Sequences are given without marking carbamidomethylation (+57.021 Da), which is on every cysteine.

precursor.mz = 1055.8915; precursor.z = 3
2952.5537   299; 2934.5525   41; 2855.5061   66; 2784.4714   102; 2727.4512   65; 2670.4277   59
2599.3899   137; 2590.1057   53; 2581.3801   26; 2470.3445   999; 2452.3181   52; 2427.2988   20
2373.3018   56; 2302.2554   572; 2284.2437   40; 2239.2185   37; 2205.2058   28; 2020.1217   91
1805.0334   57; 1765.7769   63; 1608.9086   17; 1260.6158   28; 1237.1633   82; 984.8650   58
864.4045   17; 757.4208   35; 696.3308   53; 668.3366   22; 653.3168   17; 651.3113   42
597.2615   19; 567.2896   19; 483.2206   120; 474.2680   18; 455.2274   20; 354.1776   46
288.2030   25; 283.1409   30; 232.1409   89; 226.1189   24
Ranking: {"GGVPAGGAEPAPGQGGTPVAVRPVTVEPLTVDGR": "very likely, 90%"}
Precursor mass error: -1.6 ppm | Cleavages seen: 15 of 33 | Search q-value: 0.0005 | Source protein: Mannosylglycerate hydrolase (mngB, A0ABY3Z5J5) | Location: 631-664 | Order not shown by the fragments: G1-V3, G13-Q14, G15-T17, P18-V19, A20-E27, P28-D32, G33-R34
Peak annotations: 226.12 = PAG internal, 232.14 = y2+, 283.14 = PGQ internal, 354.18 = APGQ internal, 483.22 = PAGGAE internal, 567.29 = b8+, 668.34 = a9+, 696.33 = b9+, 757.42 = y7+, 984.87 = y31+++, 1608.91 = y15+, 1805.03 = y17+, 2020.12 = y20+, 2205.21 = y22+, 2284.24 = y23-H2O+, 2302.26 = y23+, 2373.30 = y24+, 2452.32 = y25-H2O+, 2470.34 = y25+, 2581.38 = y26-H2O+, 2599.39 = y26+, 2670.43 = y27+, 2727.45 = y28+, 2784.47 = y29+, 2855.51 = y30+, 2934.55 = b32+, 2952.55 = y31+

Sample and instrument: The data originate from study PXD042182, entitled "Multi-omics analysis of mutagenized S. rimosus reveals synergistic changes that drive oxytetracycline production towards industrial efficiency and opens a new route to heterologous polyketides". Species: Streptomyces rimosus subsp. rimosus. Experimental condition: material: cells. Protease for the digest: trypsin. Spectra from Q Exactive HF. Where isotope peaks gave a fragment's charge, it was converted to its singly charged m/z.